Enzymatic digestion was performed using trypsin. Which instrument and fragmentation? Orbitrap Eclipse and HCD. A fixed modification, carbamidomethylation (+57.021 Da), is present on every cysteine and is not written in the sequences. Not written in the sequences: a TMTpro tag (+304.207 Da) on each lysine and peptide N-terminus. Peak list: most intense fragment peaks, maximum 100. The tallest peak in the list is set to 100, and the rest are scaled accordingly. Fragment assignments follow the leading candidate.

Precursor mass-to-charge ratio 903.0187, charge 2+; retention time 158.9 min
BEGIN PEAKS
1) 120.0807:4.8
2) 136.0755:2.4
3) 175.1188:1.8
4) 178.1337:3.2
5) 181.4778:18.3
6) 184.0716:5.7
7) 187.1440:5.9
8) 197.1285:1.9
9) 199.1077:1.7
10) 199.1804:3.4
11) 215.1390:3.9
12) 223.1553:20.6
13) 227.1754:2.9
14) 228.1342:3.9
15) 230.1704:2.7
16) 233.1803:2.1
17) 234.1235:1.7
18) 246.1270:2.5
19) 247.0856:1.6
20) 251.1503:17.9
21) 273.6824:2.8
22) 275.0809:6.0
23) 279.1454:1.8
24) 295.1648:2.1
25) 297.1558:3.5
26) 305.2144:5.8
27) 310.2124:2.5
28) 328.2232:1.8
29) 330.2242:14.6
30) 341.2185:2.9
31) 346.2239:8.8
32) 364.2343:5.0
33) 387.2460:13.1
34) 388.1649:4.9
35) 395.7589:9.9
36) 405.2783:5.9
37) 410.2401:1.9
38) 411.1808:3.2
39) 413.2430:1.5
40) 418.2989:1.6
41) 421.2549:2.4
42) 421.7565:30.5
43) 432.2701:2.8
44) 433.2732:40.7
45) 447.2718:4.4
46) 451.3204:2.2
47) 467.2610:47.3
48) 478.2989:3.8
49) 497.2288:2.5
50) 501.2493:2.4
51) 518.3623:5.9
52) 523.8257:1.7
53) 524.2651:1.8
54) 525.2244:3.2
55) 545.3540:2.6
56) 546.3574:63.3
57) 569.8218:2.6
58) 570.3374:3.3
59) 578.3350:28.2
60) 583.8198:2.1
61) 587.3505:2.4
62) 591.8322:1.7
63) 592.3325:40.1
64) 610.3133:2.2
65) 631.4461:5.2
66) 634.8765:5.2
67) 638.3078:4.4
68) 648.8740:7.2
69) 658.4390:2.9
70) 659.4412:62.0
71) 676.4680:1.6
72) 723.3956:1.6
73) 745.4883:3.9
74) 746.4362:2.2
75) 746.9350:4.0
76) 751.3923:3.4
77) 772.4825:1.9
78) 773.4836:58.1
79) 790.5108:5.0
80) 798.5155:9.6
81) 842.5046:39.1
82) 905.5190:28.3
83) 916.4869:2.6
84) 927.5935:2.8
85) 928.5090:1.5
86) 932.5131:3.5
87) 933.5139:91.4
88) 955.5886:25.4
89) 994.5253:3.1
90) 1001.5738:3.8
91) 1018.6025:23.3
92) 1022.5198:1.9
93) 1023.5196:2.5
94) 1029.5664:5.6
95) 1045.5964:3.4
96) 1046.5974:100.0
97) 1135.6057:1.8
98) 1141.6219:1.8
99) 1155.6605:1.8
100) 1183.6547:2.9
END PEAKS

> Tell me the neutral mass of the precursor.
1804.023 Da, which is the difference m/z − 1.00728 multiplied by 2.

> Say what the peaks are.
Imm-Y 136.08
int. IT-28 187.14
int. IT-18 197.13
int. LL-28 199.18
int. IT 215.14
int. LH-28 223.16
int. LL 227.18
int. LN 228.13
int. NC-28 247.09
int. LH 251.15
int. NC 275.08
y2 295.16
intact tag 305.21
int. IIT-18 310.21
int. IIT 328.22
int. LLN 341.22
int. LHI 364.23
int. LNC 388.16
a1 405.28
int. CLH 411.18
b1 433.27
int. LLNC 501.25
a2 518.36
int. CLHI 524.27
int. NCLH 525.22
b2 546.36
b7-17^2 583.82
b7^2 592.33
a3 631.45
b8^2 648.87
b3 659.44
a4 745.49
b10-18^2 746.94
b4 773.48
a5 905.52
b5-17 916.49
b5 933.51
a6 1018.60
b6-17 1029.57
b6 1046.60
a7 1155.66
b7 1183.65

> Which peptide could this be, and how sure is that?
QLLNCLHIITLY (99%)

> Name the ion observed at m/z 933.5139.
m/z 933.5139 represents b5, namely the first 5 residues (QLLNC), charge 1+.